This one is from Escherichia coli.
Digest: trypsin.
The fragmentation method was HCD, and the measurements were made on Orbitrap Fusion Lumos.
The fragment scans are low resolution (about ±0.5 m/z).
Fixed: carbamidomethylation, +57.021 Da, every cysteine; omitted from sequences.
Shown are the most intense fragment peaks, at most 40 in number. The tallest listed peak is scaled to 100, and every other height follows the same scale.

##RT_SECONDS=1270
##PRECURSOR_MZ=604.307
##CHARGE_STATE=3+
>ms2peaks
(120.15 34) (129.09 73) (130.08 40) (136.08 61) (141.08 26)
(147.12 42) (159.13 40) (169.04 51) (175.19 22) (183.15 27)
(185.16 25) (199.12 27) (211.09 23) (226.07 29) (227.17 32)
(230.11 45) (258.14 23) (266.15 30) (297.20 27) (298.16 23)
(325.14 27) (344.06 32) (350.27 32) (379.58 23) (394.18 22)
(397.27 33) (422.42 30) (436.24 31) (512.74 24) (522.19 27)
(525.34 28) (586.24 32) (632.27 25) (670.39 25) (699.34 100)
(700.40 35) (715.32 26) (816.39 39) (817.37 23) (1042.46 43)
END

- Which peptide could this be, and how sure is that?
  NDNKPLSPETW[+3.9949]QHLK (90%)

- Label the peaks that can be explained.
  147.12  y1 +K
397.27  y3 +HL
199.12  y3++
525.34  y4 +Q
715.32  y5 +W[+3.9949]
816.39  y6 +T
1042.46  y8 +PE
670.39  y11++ +PLS
230.11  b2 +ND
344.06  b3 +N
129.09  y1-H2O
512.74  y8-H2O++
522.19  y8++ or y13-H2O+++
817.37  y6 isotope

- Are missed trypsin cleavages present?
  The peptide contains none.